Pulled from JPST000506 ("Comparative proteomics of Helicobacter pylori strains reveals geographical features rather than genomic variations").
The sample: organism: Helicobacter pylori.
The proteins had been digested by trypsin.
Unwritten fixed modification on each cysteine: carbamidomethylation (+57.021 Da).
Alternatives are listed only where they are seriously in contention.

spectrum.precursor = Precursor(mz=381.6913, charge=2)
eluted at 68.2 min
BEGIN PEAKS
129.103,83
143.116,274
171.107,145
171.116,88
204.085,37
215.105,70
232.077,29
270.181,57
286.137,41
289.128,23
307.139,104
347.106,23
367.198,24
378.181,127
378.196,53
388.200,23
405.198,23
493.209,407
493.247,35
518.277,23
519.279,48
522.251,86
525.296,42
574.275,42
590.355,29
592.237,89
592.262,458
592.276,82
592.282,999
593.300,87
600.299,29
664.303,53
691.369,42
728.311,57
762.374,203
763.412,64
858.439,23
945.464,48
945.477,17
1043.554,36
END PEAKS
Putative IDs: {"AVVDACK": 0.95}
PTMs: only the fixed ones | Theoretical neutral mass: 761.3742 Da | Precursor mass error: -8.0 ppm | Bond coverage: 4 of 6 | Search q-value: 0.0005 | Protein: 4-hydroxy-3-methylbut-2-en-1-yl diphosphate synthase (flavodoxin) (ispG, O25342) | Protein positions: 115-121 | Measured neutral mass: 761.368 Da | Order taken from the database: A1-V2, C6-K7
Explained peaks:
BEGIN PEAKS
129.103,83 <y1-H2O>
143.116,274 <a2>
171.107,145 <unknown>
171.116,88 <b2>
204.085,37 <unknown>
215.105,70 <unknown>
232.077,29 <unknown>
270.181,57 <b3>
286.137,41 <unknown>
289.128,23 <unknown>
307.139,104 <y2>
347.106,23 <unknown>
367.198,24 <b4-H2O>
378.181,127 <y3>
378.196,53 <unknown>
388.200,23 <unknown>
405.198,23 <unknown>
493.209,407 <y4>
493.247,35 <unknown>
518.277,23 <unknown>
519.279,48 <unknown>
522.251,86 <unknown>
525.296,42 <unknown>
574.275,42 <y5-H2O>
590.355,29 <unknown>
592.237,89 <unknown>
592.262,458 <unknown>
592.276,82 <y5>
592.282,999 <unknown>
593.300,87 <unknown>
600.299,29 <unknown>
664.303,53 <unknown>
691.369,42 <unknown>
728.311,57 <unknown>
762.374,203 <unknown>
763.412,64 <unknown>
858.439,23 <unknown>
945.464,48 <unknown>
945.477,17 <unknown>
1043.554,36 <unknown>
END PEAKS